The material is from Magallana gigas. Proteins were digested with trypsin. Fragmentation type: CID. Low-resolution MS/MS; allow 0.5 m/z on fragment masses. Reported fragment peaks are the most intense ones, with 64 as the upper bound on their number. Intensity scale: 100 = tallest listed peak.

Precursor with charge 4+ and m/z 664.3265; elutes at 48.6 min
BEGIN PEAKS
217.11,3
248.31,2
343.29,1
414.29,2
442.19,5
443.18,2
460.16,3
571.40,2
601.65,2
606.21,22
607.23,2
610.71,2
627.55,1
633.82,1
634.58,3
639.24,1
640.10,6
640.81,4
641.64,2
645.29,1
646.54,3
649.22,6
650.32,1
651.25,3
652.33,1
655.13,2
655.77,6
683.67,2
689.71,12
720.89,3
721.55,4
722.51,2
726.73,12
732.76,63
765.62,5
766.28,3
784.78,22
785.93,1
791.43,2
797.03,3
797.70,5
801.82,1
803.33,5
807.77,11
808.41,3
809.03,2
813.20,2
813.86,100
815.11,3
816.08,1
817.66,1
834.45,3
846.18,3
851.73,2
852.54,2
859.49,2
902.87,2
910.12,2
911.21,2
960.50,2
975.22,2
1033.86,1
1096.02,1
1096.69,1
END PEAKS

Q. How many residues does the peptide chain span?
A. 26 residues.

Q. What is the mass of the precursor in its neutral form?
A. Result 2653.277 Da; calc: (m/z − 1.00728) × 4.

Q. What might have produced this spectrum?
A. TDSGVEFTTTGSHSDKGIISGSLETK
Match confidence: 0.99

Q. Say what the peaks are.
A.
y2 248.31
y7 721.55
y8 834.45
y16^2+ 808.41
y20^3+ 689.71
y21^3+ 732.76
y23^3+ 784.78
y24^3+ 813.86
b2 217.11
b5 460.16
b18^2+ 911.21
b5-18 442.19
b5-18 iso1 443.18
y7 iso1 722.51

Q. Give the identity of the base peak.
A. m/z 813.86 is labelled y24^3+, which refers to the last 24 residues (SGVEFTTTGSHSDKGIISGSLETK), charge 3+.